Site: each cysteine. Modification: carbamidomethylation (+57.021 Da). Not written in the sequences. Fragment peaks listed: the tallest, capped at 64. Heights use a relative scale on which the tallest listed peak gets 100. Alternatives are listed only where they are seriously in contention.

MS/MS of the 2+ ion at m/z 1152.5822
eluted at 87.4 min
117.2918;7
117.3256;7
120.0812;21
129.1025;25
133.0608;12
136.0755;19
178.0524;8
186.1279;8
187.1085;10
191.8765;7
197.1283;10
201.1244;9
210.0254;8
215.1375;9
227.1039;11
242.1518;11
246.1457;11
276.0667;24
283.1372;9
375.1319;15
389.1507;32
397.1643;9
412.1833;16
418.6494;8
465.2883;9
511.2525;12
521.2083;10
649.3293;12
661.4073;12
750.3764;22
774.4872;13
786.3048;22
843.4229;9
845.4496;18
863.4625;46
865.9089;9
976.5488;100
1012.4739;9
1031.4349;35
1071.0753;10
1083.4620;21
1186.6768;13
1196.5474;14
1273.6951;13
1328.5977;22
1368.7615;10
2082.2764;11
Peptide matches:
1. SDPVIHTLLPLSPQGEVCDIN 0.90
Modified residues: only the fixed ones | Molecular formula: C100H162N26O34S | Calculated monoisotopic mass: 2303.1467 Da | Matched intensity: 59% | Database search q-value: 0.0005 | Neutral mass: 2303.150 Da | Termini: one end was not made by the enzyme | Order not shown by the fragments: S1-H6, P10-L11, P13-V17, C18-D19
Ions assigned:
y1 133.0608
int PV 197.1283
int LS 201.1244
int TL 215.1375
y2 246.1457
int CD 276.0667
int PQG 283.1372
int VCD 375.1319
int EVC 389.1507
int PQGE 412.1833
int PQGEV 511.2525
y4 521.2083
b6 649.3293
b7 750.3764
b8-H2O 845.4496
b8 863.4625
b9 976.5488
y9 1031.4349
b11 1186.6768
b12 1273.6951
y12 1328.5977

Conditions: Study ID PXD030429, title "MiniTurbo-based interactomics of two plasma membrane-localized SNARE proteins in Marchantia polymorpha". Derived from Marchantia polymorpha. Digestion enzyme: trypsin. The peptide ions were fragmented by HCD; the mass spectrometer was Q Exactive.